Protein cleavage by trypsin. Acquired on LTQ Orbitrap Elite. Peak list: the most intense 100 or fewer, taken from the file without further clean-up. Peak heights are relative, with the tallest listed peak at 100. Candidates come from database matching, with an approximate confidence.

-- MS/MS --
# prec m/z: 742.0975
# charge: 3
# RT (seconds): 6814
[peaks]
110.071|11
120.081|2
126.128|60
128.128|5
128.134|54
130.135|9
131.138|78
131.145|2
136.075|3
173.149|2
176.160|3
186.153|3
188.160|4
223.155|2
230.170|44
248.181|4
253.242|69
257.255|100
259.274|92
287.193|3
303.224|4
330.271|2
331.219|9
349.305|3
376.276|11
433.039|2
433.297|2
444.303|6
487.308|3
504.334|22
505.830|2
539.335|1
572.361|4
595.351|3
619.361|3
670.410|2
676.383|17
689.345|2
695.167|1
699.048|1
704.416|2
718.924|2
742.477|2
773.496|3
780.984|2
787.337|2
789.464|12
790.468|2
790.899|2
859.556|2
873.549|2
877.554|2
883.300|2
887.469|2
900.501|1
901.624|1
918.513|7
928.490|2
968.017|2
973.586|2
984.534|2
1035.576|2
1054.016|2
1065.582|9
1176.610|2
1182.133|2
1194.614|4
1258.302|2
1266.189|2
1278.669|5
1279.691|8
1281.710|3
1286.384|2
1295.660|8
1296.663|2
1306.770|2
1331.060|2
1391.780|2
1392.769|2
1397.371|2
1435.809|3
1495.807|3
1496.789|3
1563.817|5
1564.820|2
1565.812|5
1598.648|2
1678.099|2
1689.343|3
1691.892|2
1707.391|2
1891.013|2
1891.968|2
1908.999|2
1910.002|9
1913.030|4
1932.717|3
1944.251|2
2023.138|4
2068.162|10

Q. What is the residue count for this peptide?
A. 13 residues in total.

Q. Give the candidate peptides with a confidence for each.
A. (+229.16)-TIQK(+229.16)TEFEIGDQK(+229.16)
ID confidence: 99%

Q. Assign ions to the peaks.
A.
376.28  y1
504.33  y2
619.36  y3
676.38  y4
789.46  y5
918.51  y6
1065.58  y7
1194.61  y8
1295.66  y9
331.22  b1
444.30  b2
572.36  b3
1306.77  b7
1435.81  b8
487.31  y2-NH3
900.50  y6-H2O
1176.61  y8-H2O
303.22  a1
120.08  Imm-F
230.17  tag ion
126.13  reporter ion
128.13  reporter ion
128.13  reporter ion
130.14  reporter ion
131.14  reporter ion
131.15  reporter ion
790.47  y5 13C
1296.66  y9 13C

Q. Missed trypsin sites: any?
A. 1, on the C-terminal side of K4.

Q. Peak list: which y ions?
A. y1, y2, y3, y4, y5, y6, y7, y8 and y9.

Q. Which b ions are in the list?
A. b1, b2, b3, b7 and b8.

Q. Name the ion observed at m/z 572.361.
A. Identity of m/z 572.361: b3 - the first 3 residues (TIQ), charge 1+.